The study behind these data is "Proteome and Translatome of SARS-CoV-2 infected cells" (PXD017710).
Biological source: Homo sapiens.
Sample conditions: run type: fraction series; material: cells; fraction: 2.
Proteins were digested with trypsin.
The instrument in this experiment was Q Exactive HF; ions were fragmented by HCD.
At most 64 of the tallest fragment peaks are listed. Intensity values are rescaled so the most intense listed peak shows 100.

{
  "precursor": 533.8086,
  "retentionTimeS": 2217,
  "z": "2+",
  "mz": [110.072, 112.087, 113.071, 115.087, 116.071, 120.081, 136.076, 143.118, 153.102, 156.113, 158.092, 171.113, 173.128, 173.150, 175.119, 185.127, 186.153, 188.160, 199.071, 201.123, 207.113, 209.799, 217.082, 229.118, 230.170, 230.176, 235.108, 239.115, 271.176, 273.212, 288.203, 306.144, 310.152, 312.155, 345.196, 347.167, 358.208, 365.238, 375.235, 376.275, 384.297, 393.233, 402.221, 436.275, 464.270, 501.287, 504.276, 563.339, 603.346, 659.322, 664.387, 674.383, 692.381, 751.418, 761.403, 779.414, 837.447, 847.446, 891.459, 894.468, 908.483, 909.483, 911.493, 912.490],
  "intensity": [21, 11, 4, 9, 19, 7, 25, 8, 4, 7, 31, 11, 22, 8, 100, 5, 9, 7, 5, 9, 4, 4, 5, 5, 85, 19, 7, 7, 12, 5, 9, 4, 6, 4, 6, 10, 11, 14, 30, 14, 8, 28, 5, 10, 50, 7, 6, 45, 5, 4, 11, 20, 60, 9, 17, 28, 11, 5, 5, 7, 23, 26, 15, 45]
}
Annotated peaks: 175.119 (y1), 230.170 (intact tag), 692.381 (b4), 464.270 (b2), 563.339 (b3), 158.092 (y1-NH3), 375.235 (y3), 393.233 (b1), 779.414 (b5), 136.076 (Imm-Y), 173.128 (internal-SI-CO), 674.383 (y6), 761.403 (b5-H2O), 365.238 (a1), 271.176 (y2-NH3), 112.087 (Imm-R-NH3), 664.387 (a4), 171.113 (internal-AV), 358.208 (y3-NH3), 436.275 (a2), 751.418 (a5), 288.203 (y2), 201.123 (internal-SI), 143.118 (internal-AV-CO), 504.276 (y4), 603.346 (y5), 199.071 (internal-ES-H2O), 229.118 (internal-VE), 217.082 (internal-ES)
Peptide: [TMT6plex]-YAVESIR (very high, 99%)
Modifications: a TMT 6/10/11-plex tag on the N-terminus; Molecular formula: C45[13C]4H80N11[15N]O14; Calculated mass: 1065.6021 Da; Error: +0.5 ppm; Share of listed intensity explained: 66%; Backbone bonds with an ion: 6 of 6; Protein: Ribosome-releasing factor 2, mitochondrial (GFM2, Q969S9); Position in protein: 206-212; Measured neutral mass: 1065.603 Da